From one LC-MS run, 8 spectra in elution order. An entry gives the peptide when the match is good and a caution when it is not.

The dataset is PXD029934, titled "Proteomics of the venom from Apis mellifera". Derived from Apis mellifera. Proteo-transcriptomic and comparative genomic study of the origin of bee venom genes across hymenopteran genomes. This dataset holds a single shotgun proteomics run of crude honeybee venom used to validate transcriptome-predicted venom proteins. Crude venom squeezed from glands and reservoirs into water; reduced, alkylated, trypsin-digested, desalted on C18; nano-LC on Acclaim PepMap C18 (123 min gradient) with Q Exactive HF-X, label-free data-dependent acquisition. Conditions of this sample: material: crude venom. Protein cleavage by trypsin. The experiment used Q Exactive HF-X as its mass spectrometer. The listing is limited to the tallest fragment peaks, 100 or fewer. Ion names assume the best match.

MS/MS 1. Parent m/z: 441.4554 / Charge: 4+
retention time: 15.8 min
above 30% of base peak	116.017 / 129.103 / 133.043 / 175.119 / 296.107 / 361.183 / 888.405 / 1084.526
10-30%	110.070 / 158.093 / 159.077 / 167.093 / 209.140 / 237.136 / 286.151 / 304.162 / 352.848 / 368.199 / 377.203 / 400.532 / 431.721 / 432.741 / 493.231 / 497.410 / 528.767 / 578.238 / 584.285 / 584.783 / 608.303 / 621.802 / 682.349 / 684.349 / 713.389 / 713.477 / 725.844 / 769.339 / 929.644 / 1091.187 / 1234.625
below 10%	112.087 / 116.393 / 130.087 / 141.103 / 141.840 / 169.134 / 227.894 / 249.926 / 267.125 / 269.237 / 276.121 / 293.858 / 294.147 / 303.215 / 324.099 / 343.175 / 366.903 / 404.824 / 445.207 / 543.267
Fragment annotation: y1 = 175.119 | y2 = 304.162 | y3 = 361.183 | y5 = 578.238 | b6 = 888.405 | b7 2+ = 493.231 | b8 = 1084.526 | b10 2+ = 621.802 | y1-NH3 = 158.093 | y2-H2O = 286.151 | y3-H2O = 343.175 | b9-H2O 2+ = 584.285 | b9-NH3 2+ = 584.783 | immonium H = 110.070 | immonium R-NH3 = 112.087 | immonium C(cam) = 133.043
What it could be:
1) [Carbamidomethyl]-C[Carbamidomethyl]YKLEHPVTGC[Carbamidomethyl]GER | 0.30
2) C[Carbamidomethyl]YKLEH[Carbamidomethyl]PVTGC[Carbamidomethyl]GER | 0.20
3) C[Carbamidomethyl]YK[Carbamidomethyl]LEHPVTGC[Carbamidomethyl]GER | 0.15
4) C[Carbamidomethyl]YKLE[Carbamidomethyl]HPVTGC[Carbamidomethyl]GER | 0.10
5) none of these | 0.25
Neutral mass: 1761.792 Da

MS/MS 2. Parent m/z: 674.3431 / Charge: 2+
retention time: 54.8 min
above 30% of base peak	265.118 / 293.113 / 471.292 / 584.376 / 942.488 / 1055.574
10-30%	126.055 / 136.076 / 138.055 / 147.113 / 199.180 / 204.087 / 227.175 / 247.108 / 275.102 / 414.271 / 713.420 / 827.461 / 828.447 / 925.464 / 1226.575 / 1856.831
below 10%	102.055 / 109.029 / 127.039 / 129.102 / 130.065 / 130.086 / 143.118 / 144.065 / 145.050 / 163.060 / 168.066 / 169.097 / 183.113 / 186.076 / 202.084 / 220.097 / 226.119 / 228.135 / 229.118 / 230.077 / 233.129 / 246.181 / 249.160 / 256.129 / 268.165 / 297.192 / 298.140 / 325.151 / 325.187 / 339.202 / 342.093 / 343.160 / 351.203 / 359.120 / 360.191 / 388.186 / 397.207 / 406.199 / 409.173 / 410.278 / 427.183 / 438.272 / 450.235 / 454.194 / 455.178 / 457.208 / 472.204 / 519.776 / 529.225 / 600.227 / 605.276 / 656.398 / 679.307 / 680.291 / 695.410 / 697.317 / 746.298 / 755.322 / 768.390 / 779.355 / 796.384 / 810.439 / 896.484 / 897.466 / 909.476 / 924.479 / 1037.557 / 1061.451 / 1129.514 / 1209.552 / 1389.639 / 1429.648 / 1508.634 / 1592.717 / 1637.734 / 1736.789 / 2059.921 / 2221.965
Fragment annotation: y1 = 147.113 | y2 = 246.181 | y4 = 414.271 | y5 = 471.292 | y6 = 584.376 | y7 = 713.420 | y8 = 827.461 | y9 = 942.488 | y10 = 1055.574 | b2 = 293.113 | b3 = 406.199 | y1-H2O = 129.102 | y1-NH3 = 130.086 | y7-H2O = 695.410 | y8-NH3 = 810.439 | y9-H2O = 924.479 | y9-NH3 = 925.464 | y10-H2O = 1037.557 | y10-NH3 2+ = 519.776 | b2-H2O = 275.102 | b3-H2O = 388.186 | b6-H2O = 746.298 | a1 = 102.055 | a2 = 265.118 | int(PA) = 169.097 | int(N[Deamidated]N-CO) = 202.084 | int(GPA) = 226.119 | int(LN[Deamidated]) = 229.118 | int(N[Deamidated]N) = 230.077 | int(LGP) = 268.165 | int(GPAV) = 325.187 | int(LGPA) = 339.202 | int(LN[Deamidated]N) = 343.160 | int(N[Deamidated]NE) = 359.120 | int(ELGP) = 397.207 | int(LN[Deamidated]NE) = 472.204 | immonium Y = 136.076
What it could be:
1) EYLN[Deamidated]NELGPAVK | 0.55
2) EYLNN[Deamidated]ELGPAVK | 0.45
Neutral mass: 1346.672 Da

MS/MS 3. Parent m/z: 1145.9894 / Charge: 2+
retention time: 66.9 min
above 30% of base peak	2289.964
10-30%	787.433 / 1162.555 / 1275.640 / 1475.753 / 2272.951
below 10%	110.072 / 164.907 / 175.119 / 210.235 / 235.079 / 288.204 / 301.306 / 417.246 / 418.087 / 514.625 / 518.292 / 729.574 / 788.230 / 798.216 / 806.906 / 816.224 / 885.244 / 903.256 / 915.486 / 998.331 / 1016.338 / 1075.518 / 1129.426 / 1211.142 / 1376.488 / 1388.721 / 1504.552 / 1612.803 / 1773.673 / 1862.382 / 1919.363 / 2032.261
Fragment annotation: y1 = 175.119 | y2 = 288.204 | y3 = 417.246 | y4 = 518.292 | y7 = 787.433 | y8 = 915.486 | y9 = 1075.518 | y10 = 1162.555 | y11 = 1275.640 | y12 = 1388.721 | y13 = 1475.753 | y14 = 1612.803 | y14 2+ = 806.906 | b4 = 418.087 | b7 = 816.224 | b8 = 903.256 | b9 = 1016.338 | b10 = 1129.426 | b12 = 1376.488 | b13 = 1504.552 | b16 = 1773.673 | b7-H2O = 798.216 | b8-H2O = 885.244 | b9-H2O = 998.331 | a7 = 788.230 | immonium H = 110.072
What it could be:
1) C[Pyro-carbamidomethyl]GGC[Carbamidomethyl]C[Carbamidomethyl]THSLLSC[Carbamidomethyl]QPTATEIR | 0.70
2) none of these | 0.30
Neutral mass: 2289.964 Da

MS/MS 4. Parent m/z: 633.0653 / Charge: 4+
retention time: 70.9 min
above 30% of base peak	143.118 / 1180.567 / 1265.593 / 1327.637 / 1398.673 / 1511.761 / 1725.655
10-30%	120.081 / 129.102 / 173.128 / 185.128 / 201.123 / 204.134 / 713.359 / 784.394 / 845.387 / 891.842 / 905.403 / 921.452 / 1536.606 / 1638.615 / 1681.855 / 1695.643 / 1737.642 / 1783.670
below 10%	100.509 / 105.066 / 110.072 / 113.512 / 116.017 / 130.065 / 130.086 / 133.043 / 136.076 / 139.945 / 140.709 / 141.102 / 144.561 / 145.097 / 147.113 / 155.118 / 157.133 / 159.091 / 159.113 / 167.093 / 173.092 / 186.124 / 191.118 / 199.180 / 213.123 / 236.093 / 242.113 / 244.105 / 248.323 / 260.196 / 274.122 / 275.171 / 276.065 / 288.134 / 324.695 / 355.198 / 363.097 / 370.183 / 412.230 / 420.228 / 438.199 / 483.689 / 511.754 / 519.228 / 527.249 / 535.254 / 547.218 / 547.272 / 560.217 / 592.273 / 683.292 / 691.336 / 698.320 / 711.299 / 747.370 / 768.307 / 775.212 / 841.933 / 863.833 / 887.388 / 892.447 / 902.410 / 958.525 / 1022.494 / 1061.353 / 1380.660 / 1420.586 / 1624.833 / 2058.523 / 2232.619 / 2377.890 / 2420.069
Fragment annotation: y1 = 147.113 | y3 = 412.230 | y6 = 713.359 | y7 = 784.394 | y8 = 921.452 | y9 = 1022.494 | y9 2+ = 511.754 | y10 2+ = 547.272 | y11 = 1180.567 | y12 = 1327.637 | y13 = 1398.673 | y14 = 1511.761 | y15 = 1624.833 | y16 = 1681.855 | b2 = 201.123 | b9 = 905.403 | y1-H2O = 129.102 | y1-NH3 = 130.086 | y13-H2O = 1380.660 | y14-H2O 2+ = 747.370 | b4-H2O = 355.198 | b9-H2O = 887.388 | a2 = 173.128 | int(TA-CO) = 145.097 | int(IA-CO) = 157.133 | int(TA) = 173.092 | int(IA) = 185.128 | int(DC[Carbamidomethyl]) = 276.065 | immonium H = 110.072 | immonium F = 120.081 | immonium C(cam) = 133.043
What it could be:
1) LSTAVDC[Carbamidomethyl]TGIIAFSATHASVDH[Carbamidomethyl]AK | 0.50
2) none of these | 0.50
Neutral mass: 2528.232 Da

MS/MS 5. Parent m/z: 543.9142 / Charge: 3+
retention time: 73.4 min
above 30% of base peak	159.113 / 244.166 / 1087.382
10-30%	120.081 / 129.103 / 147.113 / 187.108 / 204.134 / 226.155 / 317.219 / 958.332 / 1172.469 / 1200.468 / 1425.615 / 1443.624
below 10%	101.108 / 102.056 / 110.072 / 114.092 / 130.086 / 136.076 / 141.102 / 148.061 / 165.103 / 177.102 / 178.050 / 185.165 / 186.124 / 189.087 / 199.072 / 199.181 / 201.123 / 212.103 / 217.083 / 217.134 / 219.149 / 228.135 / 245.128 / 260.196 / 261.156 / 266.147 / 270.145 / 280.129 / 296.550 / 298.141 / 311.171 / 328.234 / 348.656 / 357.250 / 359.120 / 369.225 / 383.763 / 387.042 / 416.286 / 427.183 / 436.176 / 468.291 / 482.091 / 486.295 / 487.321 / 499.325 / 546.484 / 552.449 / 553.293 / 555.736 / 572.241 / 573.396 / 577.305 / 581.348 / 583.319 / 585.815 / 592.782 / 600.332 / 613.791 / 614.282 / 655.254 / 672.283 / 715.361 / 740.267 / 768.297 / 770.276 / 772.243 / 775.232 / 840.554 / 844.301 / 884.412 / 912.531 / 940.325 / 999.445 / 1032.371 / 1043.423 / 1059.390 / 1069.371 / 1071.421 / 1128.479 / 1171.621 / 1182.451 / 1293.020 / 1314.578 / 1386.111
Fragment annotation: y1 = 147.113 | y2 = 244.166 | y3 = 357.250 | y4 = 486.295 | y5 = 600.332 | y6 = 715.361 | y8 = 999.445 | y9 = 1128.479 | y10 2+ = 614.282 | y11 = 1314.578 | y12 = 1443.624 | b2 = 187.108 | b7 = 768.297 | y1-H2O = 129.103 | y1-NH3 = 130.086 | y2-H2O = 226.155 | y9-H2O 2+ = 555.736 | y12-H2O = 1425.615 | b3-H2O = 298.141 | a2 = 159.113 | int(ES-CO) = 189.087 | int(ES-H2O) = 199.072 | int(ES) = 217.083 | int(DNE) = 359.120 | immonium K = 101.108 | immonium E = 102.056 | immonium F = 120.081
What it could be:
1) SVESVEDFDNEIPK with a sodium ion in place of a proton (+21.982 Da); the site is not settled | 0.90
Neutral mass: 1628.721 Da

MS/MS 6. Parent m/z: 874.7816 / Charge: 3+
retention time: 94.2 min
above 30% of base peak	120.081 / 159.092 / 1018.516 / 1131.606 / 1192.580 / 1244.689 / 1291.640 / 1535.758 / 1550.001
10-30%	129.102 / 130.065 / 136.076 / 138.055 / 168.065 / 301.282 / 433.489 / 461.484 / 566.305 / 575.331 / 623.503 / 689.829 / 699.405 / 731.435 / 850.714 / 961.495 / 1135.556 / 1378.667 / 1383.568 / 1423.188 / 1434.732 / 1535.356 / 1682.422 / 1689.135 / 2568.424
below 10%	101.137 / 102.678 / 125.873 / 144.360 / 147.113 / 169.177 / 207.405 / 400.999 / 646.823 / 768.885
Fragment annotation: y1 = 147.113 | y6 = 731.435 | y8 = 961.495 | y10 = 1135.556 | y11 = 1192.580 | y12 = 1378.667 | y12 2+ = 689.829 | b7 = 699.405 | b10 = 1018.516 | b11 = 1131.606 | b11 2+ = 566.305 | b12 = 1244.689 | y1-H2O = 129.102 | immonium F = 120.081 | immonium W = 159.092
What it could be:
1) KITDLGADGFIIWGSSDDINTK[Carbamidomethyl]AK | 0.35
2) none of these | 0.65
Neutral mass: 2621.323 Da

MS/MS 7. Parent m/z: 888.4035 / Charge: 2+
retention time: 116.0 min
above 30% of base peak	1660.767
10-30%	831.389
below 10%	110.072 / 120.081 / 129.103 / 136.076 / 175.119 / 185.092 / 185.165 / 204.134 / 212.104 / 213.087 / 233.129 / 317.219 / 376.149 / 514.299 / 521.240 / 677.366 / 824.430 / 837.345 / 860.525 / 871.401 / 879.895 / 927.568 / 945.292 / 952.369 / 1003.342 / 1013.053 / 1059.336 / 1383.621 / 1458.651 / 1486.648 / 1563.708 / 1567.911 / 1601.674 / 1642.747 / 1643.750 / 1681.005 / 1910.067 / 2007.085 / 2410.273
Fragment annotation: y1 = 175.119 | y4 = 514.299 | y5 = 677.366 | y6 = 824.430 | y11 = 1563.708 | y12 = 1660.767 | b2 = 213.087 | b3 = 376.149 | b7 = 952.369 | b12 = 1601.674 | y10-NH3 = 1383.621 | y12-H2O = 1642.747 | y12-NH3 = 1643.750 | a2 = 185.092 | precursor-NH3 2+ = 879.895 | int(PYLYYD[Cation:Na]) = 837.345 | immonium F = 120.081 | immonium Y = 136.076
What it could be:
1) DPYLYYDFYPLER plus a sodium ion in place of a proton (+21.982 Da), site not determined | 0.90
Neutral mass: 1774.792 Da

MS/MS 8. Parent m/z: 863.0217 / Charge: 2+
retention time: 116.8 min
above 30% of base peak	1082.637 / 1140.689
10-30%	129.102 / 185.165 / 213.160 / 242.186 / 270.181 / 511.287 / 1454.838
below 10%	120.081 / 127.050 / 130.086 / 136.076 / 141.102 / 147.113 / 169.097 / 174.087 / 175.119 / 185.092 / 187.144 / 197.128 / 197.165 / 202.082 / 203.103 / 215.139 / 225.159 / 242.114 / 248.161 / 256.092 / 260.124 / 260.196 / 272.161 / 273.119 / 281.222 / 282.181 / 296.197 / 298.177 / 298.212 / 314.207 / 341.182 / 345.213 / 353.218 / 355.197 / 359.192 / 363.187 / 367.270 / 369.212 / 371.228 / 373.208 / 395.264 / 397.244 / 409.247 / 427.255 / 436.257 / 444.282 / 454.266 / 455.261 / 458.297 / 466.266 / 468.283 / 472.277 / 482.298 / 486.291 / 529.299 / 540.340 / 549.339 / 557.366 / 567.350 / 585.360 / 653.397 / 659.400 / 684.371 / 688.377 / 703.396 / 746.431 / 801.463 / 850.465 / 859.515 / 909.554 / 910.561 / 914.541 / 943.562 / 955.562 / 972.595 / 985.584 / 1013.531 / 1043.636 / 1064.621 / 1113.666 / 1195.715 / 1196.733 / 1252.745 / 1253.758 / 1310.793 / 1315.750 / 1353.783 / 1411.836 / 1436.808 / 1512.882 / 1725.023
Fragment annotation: y1 = 175.119 | y4 = 659.400 | y5 = 746.431 | y6 = 859.515 | y7 = 972.595 | y8 = 1043.636 | y9 = 1140.689 | y11 = 1310.793 | y12 = 1411.836 | y13 = 1512.882 | b2 = 213.160 | b3 = 314.207 | b5 = 472.277 | b6 = 585.360 | b3-H2O = 296.197 | b4-H2O = 397.244 | b5-H2O = 454.266 | b6-H2O = 567.350 | a2 = 185.165 | a5 = 444.282 | a6 = 557.366 | int(TTG-H2O) = 242.114 | int(TTG) = 260.124 | int(TGL) = 272.161 | int(LPA) = 282.181 | int(ALI) = 298.212 | int(TGLP) = 369.212 | int(LTTG) = 373.208 | int(LPAL) = 395.264 | int(PALIS) = 482.298
What it could be:
1) VLTTGLPALISWIK[Carbamidomethyl]R | 0.40
2) none of these | 0.60
Neutral mass: 1724.029 Da